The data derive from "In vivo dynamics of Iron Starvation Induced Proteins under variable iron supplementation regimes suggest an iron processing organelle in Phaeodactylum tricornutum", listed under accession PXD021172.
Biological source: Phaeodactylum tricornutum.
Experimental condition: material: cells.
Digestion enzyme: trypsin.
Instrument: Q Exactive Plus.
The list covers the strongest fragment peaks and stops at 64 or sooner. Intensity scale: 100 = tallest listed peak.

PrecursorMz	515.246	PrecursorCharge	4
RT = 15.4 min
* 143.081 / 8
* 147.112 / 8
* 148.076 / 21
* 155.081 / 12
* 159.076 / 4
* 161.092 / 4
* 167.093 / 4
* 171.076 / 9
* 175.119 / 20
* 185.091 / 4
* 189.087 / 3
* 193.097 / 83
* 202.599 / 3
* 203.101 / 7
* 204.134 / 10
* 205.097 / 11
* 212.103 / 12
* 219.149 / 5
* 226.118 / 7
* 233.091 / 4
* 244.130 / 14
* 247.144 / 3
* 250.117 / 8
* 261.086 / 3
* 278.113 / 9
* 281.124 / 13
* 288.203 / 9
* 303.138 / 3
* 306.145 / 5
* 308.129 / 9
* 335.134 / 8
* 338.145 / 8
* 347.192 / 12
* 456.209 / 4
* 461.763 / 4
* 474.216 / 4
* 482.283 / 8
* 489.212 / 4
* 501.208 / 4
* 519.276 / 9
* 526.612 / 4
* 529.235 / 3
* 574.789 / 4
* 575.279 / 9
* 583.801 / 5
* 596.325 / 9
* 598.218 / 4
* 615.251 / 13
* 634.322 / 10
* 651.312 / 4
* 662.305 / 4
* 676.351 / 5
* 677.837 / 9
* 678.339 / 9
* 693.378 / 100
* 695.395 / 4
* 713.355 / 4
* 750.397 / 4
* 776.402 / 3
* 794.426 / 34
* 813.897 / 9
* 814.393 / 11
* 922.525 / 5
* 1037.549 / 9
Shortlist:
#1 [Carbamidomethyl]-YGGPGGSASTEDKTPNGHLR: 65%
#2 anything else: 35%
Precursor neutral mass: 2056.955 Da
Peaks accounted for: int. GP 155.081; int. SA 159.076; int. ST-CO 161.092; int. ST-H2O 171.076; y1 175.119; int. ST 189.087; a1 193.097; int. PN 212.103; int. DK 244.130; a2 250.117; b2 278.113; y2 288.203; b3 335.134; y6++ 347.192; y8++ 461.763; int. TEDK 474.216; y4 482.283; b5 489.212; y9++ 519.276; y10-H2O++ 574.789; y17+++ 575.279; y10++ 583.801; y5 596.325; b7-H2O 615.251; y11++ 634.322; y6-NH3 676.351; y12++ 677.837; y12++ M+1 678.339; y6 693.378; y13++ 713.355; y7 794.426; y16++ 813.897; y16++ M+1 814.393; y8 922.525; y9 1037.549